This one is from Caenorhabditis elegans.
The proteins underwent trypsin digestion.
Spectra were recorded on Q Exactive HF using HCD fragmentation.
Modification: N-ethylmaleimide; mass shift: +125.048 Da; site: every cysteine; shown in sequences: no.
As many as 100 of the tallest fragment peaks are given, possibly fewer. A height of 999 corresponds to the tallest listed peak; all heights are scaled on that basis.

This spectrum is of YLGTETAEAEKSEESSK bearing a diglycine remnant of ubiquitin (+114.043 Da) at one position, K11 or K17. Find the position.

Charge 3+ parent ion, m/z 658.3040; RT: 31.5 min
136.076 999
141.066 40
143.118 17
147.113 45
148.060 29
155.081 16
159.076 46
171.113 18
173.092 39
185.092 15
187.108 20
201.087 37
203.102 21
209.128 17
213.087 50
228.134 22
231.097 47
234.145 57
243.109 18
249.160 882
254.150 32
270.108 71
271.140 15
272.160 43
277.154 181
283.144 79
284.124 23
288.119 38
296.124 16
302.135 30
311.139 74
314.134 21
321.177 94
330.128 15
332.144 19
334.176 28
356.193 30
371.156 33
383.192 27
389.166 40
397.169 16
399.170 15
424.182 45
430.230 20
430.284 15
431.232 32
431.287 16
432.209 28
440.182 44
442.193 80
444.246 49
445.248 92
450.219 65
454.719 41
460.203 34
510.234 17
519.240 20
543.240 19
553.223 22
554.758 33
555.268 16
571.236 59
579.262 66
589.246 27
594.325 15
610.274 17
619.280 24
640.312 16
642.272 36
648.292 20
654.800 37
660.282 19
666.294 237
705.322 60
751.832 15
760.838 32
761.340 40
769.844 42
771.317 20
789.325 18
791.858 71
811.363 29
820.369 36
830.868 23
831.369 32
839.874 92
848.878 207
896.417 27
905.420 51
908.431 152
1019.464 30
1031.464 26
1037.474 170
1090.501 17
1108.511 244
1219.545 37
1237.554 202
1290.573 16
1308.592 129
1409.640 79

ion(s): y3+ at 321.177, y5+ at 579.262 and y6+ at 666.294 | fits: K11 | does not fit: K17. YLGTETAEAEK(gg)SEESSK, modified at K11.

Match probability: 0.99
Peak annotations:
  136.08 imm Y
  141.07 int. GT-H2O
  143.12 int. LG-CO
  147.11 y1+
  155.08 int. TA-H2O
  159.08 int. GT
  171.11 int. LG
  173.09 int. TA
  201.09 int. AE
  203.10 int. TE-CO
  213.09 int. TE-H2O
  231.10 int. TE
  234.15 y2+
  249.16 a2+
  254.15 int. LGT-H2O
  270.11 int. GTE-H2O
  272.16 int. LGT
  277.15 b2+
  284.12 int. ETA-H2O
  288.12 int. GTE
  302.14 int. ETA
  314.13 int. TET-H2O
  321.18 y3+
  330.13 int. EAE
  332.14 int. TET
  334.18 b3+
  389.17 int. GTET
  432.21 y4-H2O+
  450.22 y4+
  454.72 y7++
  510.23 y8-H2O++
  519.24 y8++
  554.76 y9++
  579.26 y5+
  610.27 y10-H2O++
  619.28 y10++
  654.80 y11++
  666.29 y6+
  705.32 y12++
  760.84 y13-H2O++
  761.34 y13-H2O++ M+1
  769.84 y13++
  811.36 y14-H2O++
  820.37 y14++
  839.87 y15-H2O++
  848.88 y15++
  896.42 y16-H2O++
  905.42 y16++
  908.43 y7+
  1019.46 y8-H2O+
  1037.47 y8+
  1090.50 y9-H2O+
  1108.51 y9+
  1219.55 y10-H2O+
  1237.55 y10+
  1290.57 b11-NH3+
  1308.59 y11+
  1409.64 y12+